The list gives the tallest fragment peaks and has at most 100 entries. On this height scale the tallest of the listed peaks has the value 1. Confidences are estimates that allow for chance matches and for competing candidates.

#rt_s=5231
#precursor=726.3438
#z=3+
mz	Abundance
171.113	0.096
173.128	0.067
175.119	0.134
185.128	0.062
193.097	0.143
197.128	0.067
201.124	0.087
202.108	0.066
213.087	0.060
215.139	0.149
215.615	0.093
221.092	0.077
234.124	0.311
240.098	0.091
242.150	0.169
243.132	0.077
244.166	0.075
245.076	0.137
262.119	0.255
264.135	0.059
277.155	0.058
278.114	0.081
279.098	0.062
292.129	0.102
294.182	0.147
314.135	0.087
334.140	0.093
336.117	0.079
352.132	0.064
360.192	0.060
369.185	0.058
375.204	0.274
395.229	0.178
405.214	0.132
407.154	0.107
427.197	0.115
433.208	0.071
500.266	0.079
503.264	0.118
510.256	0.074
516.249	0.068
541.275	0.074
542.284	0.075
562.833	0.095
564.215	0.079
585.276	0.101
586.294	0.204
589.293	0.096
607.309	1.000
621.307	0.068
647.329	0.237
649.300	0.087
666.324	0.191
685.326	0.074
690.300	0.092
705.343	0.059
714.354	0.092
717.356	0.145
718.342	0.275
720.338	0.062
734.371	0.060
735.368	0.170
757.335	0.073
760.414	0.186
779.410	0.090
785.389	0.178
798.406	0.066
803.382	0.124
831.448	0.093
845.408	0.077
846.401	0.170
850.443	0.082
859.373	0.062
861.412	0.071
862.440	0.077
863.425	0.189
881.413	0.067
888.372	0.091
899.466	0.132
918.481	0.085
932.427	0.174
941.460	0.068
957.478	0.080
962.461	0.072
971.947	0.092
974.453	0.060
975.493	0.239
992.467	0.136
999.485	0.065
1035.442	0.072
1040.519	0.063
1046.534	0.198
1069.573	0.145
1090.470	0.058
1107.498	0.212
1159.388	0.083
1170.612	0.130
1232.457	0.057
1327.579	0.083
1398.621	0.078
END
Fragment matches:
234.124 a2
242.150 int. LAG
262.119 b2
277.155 y2-NH3
292.129 int. AGY
294.182 y2
314.135 int. PDT
336.117 int. GYD
375.204 b3
395.229 y3
405.214 int. LQY
407.154 int. AGYD
503.264 b4
510.256 y4
589.293 y5-H2O
607.309 y5
649.300 b5-NH3
666.324 b5
717.356 y6-H2O
718.342 y6-NH3
720.338 parent-H2O(3+)
735.368 y6
779.410 b6
845.408 y7-H2O
846.401 y7-NH3
850.443 b7
863.425 y7
974.453 y8-H2O
992.467 y8
1090.470 y9-NH3
1107.498 y9
1327.579 y11
1398.621 y12
Interpretation: NFLQYLAGYDEQQPDTFK
Reliability: firm, 99%
Could also be: none in contention
Chemical formula: C100H141N23O32
Calculated mass: 2176.0113 Da
Precursor error: -0.8 ppm
Intensity explained: 45%
Bond coverage: 14 of 17
Neutral mass: 2176.010 Da

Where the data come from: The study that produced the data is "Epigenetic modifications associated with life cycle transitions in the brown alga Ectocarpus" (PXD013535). The sample under study is from Ectocarpus siliculosus. Sample details: strain: Ec32; material: histones from isolated nuclei; extract: acid-extracted histones, SDS-PAGE gel band, protease digest. Digestion protease: trypsin. Setup: Q Exactive HF-X, HCD.